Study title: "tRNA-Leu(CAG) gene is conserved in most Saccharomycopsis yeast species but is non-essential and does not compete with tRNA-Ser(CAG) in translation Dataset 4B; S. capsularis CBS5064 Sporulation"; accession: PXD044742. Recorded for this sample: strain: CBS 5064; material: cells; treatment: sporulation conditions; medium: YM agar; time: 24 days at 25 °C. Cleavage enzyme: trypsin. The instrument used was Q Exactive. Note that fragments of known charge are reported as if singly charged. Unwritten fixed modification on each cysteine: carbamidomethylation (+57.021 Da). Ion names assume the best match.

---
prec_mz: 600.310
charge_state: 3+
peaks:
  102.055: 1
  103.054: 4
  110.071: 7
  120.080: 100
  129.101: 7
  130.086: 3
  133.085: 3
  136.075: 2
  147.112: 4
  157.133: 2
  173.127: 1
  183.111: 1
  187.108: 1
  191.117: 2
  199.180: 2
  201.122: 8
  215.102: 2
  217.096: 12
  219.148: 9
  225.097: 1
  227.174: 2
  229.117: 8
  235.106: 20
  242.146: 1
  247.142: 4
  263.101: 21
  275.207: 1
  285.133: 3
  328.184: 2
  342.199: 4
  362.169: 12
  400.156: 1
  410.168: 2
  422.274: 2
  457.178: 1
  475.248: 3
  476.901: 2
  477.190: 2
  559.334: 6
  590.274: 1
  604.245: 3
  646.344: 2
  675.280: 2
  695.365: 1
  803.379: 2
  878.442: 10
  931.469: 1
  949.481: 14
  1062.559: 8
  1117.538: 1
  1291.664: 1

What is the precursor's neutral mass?
It comes to 1797.908 Da, via (m/z − 1.00728) × 3.

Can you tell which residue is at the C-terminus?
It is lysine (K).

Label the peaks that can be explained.
  147.112 y1 +K
  275.207 y2 +K
  422.274 y3 +F
  559.334 y4 +H
  878.442 y7 +GFD
  949.481 y8 +A
  475.248 y8 2+
  1062.559 y9 +L
  263.101 b2 +FD
  410.168 b3 +F
  129.101 y1-H2O
  130.086 y1-NH3
  931.469 y8-H2O
  235.106 a2
  187.108 internal VD-CO
  199.180 internal LL-CO
  201.122 internal DL-CO
  215.102 internal VD
  219.148 internal FV-CO
  227.174 internal LL
  229.117 internal DL
  242.146 internal LAG
  247.142 internal FV
  285.133 internal HF
  328.184 internal VDL
  342.199 internal DLL
  362.169 internal DFV
  400.156 internal FDH
  457.178 internal GFDH
  110.071 Imm-H
  120.080 Imm-F

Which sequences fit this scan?
FDFVDLLAGFDHFKK, 0.99

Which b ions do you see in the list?
b2 and b3.